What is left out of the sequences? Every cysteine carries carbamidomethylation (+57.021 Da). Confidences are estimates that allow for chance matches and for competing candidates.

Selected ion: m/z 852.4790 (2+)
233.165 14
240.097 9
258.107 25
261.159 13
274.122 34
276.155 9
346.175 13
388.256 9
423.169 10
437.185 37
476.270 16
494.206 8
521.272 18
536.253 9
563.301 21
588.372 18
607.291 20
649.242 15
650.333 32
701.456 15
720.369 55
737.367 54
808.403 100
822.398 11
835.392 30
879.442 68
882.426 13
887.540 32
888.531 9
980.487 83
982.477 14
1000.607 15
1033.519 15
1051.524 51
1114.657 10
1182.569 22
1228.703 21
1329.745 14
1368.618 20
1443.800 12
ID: IFNTNNLWISLAAVK
Probability: 99%
Mods: none
Elemental formula: C80H126N20O21
Calculated monoisotopic mass: 1702.9406 Da
Mass error: +1.6 ppm
Matched intensity: 17%
Cleavages seen: 9 of 14
Protein match: UTP--glucose-1-phosphate uridylyltransferase (UGP2, Q16851)
Protein positions: 326-340
Organism: Homo sapiens
Order not shown by the fragments: I1-F2, S10-L11, A12-K15
Annotation: a2 at 233.165, b2 at 261.159, y4 at 388.256, y6 at 588.372, y7 at 701.456, y8 at 887.540, y9 at 1000.607, y10 at 1114.657, y11 at 1228.703, y12 at 1329.745, y13 at 1443.800

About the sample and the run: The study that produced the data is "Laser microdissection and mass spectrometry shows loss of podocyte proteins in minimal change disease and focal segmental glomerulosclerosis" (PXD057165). Sample: Homo sapiens. Proteins were proteolysed with trypsin. Recorded on Q Exactive.